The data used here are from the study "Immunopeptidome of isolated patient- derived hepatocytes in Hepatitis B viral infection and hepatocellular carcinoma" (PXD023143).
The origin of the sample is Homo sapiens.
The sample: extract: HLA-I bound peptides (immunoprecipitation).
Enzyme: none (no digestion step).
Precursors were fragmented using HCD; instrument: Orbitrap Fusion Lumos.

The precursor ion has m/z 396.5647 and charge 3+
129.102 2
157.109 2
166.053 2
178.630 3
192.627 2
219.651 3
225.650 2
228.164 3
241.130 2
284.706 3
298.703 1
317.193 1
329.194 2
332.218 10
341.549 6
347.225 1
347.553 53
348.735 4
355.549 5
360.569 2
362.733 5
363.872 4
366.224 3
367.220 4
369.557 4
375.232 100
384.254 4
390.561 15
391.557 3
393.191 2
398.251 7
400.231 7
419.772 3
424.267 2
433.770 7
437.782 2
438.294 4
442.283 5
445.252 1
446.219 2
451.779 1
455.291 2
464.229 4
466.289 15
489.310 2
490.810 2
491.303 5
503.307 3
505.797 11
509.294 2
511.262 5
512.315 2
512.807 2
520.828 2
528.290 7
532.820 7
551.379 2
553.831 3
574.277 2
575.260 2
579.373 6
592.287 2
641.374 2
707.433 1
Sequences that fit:
* RRAVLQAARM[+15.9949] (prob. 99%)
Error: +0.5 ppm; Matched intensity: 52%; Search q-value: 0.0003; Organism: Homo sapiens; Observed mass: 1186.672 Da
Assignments: 166.053 y1; 393.191 y3; 464.229 y4; 592.287 y5; 157.109 b2 2+; 192.627 b3 2+; 298.703 b5 2+; 362.733 b6 2+; 398.251 b7 2+; 433.770 b8 2+; 329.194 y3-CH4SO; 400.231 y4-CH4SO; 446.219 y4-H2O; 528.290 y5-CH4SO; 575.260 y5-NH3; 641.374 y6-CH4SO; 367.220 b3-NH3; 466.289 b4-NH3; 579.373 b5-NH3; 707.433 b6-NH3; 503.307 b9-NH3 2+; 375.232 precursor-CH4SO 3+; 390.561 precursor-H2O 3+